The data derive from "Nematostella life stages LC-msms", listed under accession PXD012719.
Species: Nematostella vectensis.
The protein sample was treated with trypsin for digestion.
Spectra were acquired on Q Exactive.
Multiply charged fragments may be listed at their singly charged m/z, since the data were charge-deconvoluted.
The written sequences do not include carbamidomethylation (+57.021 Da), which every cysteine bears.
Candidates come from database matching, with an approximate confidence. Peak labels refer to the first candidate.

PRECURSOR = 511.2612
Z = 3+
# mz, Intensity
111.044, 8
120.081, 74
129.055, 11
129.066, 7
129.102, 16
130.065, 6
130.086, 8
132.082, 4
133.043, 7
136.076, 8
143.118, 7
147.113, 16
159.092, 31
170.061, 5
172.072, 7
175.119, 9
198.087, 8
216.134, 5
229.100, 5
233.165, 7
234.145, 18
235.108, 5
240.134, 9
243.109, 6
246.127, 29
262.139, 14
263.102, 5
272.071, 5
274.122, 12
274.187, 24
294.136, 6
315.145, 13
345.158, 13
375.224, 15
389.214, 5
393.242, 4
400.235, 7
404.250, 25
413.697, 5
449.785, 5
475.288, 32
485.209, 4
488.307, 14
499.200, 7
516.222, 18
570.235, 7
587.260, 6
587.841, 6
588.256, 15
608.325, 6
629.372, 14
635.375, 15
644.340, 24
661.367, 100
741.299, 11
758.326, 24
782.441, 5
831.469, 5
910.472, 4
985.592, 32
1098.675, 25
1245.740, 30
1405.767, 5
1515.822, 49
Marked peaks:
y6: 661.367
y5: 475.288
imm W: 159.092
a2: 246.127
y4: 404.250
b8: 758.326
y6-NH3: 644.340
y2: 234.145
b5: 516.222
y1-H2O: 129.102
y1: 147.113
internal WAG: 315.145
b3: 345.158
b2: 274.122
b8-NH3: 741.299
y1-NH3: 130.086
b6-NH3: 570.235
b5-NH3: 499.200
a1: 133.043
internal GA: 129.066
internal NG: 172.072
b6: 587.260
internal ANG: 243.109
y8: 831.469
y2-H2O: 216.134
Sequence: CLANGANGIWAGLSK
Probability correct: 0.99
Chemical formula: C66H106N20O20S
Theoretical neutral mass: 1530.7613 Da
Precursor error: +0.3 ppm
Matched intensity: 48%
Bond coverage: 11 of 14
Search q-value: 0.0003
Taxon: Nematostella vectensis
Measured neutral mass: 1530.762 Da
Stretches of unproven order: C1-L2, N4-G5, G12-L13